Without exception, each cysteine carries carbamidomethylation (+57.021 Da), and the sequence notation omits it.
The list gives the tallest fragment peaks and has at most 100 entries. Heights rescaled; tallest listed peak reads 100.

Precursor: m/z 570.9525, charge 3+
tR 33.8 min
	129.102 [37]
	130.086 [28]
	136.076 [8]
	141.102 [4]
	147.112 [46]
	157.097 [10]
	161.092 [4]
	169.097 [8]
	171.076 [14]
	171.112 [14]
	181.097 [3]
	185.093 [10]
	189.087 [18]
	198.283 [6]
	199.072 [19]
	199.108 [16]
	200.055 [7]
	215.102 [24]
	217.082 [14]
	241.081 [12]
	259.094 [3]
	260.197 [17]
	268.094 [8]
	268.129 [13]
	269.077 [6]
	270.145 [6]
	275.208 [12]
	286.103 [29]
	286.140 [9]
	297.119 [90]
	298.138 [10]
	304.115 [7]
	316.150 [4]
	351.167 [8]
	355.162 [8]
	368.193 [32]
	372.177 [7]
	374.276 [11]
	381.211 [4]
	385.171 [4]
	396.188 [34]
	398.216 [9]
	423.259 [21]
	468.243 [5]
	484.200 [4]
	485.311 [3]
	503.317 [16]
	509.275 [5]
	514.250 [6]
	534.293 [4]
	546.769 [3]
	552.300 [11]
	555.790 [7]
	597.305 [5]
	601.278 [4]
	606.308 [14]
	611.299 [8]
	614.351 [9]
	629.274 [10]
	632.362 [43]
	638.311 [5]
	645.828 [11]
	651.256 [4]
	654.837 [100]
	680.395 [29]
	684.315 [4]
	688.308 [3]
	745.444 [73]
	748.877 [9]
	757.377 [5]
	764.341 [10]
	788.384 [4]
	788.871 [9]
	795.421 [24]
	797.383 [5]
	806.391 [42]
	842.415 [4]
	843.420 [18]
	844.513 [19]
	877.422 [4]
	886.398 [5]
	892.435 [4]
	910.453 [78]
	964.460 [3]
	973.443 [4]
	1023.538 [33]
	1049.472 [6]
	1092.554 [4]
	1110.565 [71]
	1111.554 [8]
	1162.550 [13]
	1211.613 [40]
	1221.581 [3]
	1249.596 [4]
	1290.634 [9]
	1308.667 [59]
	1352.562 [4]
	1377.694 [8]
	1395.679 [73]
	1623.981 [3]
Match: VN[+0.9840]TSPTSIDDKEYLK (99%)
Monoisotopic mass: 1709.8360 Da
Error: -0.2 ppm
Share of listed intensity explained: 60%
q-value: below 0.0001
From protein: Uncharacterized protein (SMACR_00711, A0A8S8ZSX0)
Residues: 66-80
Precursor neutral mass: 1709.836 Da
Interpreted peaks:
* 129.10 = y1-H2O
* 130.09 = y1-NH3
* 136.08 = immonium Y
* 147.11 = y1
* 157.10 = internal SP-CO
* 161.09 = internal TS-CO
* 171.08 = internal TS-H2O
* 171.11 = internal PT-CO
* 181.10 = internal PT-H2O
* 185.09 = internal SP
* 189.09 = internal TS
* 199.07 = internal N[+0.9840]T-H2O
* 199.11 = internal PT
* 215.10 = b2
* 217.08 = internal N[+0.9840]T
* 260.20 = y2
* 268.13 = internal TSP-H2O
* 286.10 = internal N[+0.9840]TS-H2O
* 286.14 = internal TSP
* 298.14 = b3-H2O
* 304.12 = internal N[+0.9840]TS
* 316.15 = b3
* 385.17 = b4-H2O
* 398.22 = y6²⁺
* 423.26 = y3
* 514.25 = internal PTSID
* 534.29 = y4-H2O
* 552.30 = y4
* 555.79 = y9²⁺
* 597.31 = y10-H2O²⁺
* 601.28 = b6
* 606.31 = y10²⁺
* 629.27 = internal PTSIDD
* 645.83 = y11-H2O²⁺
* 654.84 = y11²⁺
* 680.40 = y5
* 688.31 = b7
* 748.88 = y13²⁺
* 795.42 = y6
* 797.38 = y14-H2O²⁺
* 806.39 = y14²⁺
* 892.44 = y7-H2O
* 910.45 = y7
* 1023.54 = y8
* 1092.55 = y9-H2O
* 1110.57 = y9
* 1211.61 = y10
* 1308.67 = y11
* 1377.69 = y12-H2O

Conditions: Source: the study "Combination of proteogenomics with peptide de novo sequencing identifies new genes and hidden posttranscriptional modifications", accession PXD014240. The sample was sourced from Sordaria macrospora. Experimental condition: strain: R19027 (wild type); genotype: wild type; genome: PRJNA391581; material: mycelium; time: 7 days; medium: BMM liquid medium; method: trypsin digestion, pH 8. Peptides were generated by digestion with trypsin.